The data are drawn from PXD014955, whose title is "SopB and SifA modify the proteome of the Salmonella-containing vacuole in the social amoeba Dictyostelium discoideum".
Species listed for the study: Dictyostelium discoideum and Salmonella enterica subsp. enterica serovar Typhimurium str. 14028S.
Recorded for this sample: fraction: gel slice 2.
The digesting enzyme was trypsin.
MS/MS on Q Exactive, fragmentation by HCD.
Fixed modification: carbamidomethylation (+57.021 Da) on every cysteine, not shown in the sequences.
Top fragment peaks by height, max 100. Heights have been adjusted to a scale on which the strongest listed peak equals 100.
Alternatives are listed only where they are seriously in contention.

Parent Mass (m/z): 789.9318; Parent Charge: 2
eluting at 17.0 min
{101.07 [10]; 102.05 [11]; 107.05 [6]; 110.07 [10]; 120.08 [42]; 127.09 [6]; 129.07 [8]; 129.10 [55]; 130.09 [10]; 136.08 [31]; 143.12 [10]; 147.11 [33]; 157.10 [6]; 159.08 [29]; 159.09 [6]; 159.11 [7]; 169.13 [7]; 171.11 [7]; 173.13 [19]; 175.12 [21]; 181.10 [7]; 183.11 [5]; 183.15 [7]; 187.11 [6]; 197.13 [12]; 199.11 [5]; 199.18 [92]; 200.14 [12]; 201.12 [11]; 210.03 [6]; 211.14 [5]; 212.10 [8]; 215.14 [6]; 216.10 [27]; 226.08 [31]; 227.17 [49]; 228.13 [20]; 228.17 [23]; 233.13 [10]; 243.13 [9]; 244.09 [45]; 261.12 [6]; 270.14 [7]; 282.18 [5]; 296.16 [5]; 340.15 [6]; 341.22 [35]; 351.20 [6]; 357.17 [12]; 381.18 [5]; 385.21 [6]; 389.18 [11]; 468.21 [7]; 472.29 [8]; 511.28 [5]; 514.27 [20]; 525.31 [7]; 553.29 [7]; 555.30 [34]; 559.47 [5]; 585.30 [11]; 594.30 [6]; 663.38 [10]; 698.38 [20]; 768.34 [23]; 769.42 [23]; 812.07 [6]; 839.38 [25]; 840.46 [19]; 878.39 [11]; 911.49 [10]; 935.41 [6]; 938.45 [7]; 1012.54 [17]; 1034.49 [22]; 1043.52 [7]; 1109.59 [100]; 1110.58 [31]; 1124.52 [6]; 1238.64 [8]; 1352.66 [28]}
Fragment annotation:
102.05,immonium E
120.08,immonium F
129.10,y1-18
130.09,y1-17
136.08,immonium Y
147.11,y1
171.11,int PT-28
181.10,int PT-18
199.11,int PT
199.18,a2
200.14,int IN-28
216.10,int NE-28
226.08,int NE-18
227.17,b2
228.13,int IN
244.09,int NE
270.14,int PTA
341.22,b3
351.20,y3
357.17,int INE
385.21,y7^2
514.27,y4
555.30,y11^2
585.30,y5
698.38,y6
769.42,y7
840.46,y8
911.49,y9
1012.54,y10
1109.59,y11
1238.64,y12
1352.66,y13
Best match: IINEPTAAALAYGFK - 0.99
Chemical formula: C74H115N17O21 | Calculated monoisotopic mass: 1577.8453 Da | Precursor error: +2.3 ppm | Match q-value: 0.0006 | Protein match: Heat shock 70 kDa protein, mitochondrial (mhsp70, Q8I0H7) | Location: 196-210 | Residues the ladder does not order: G13-F14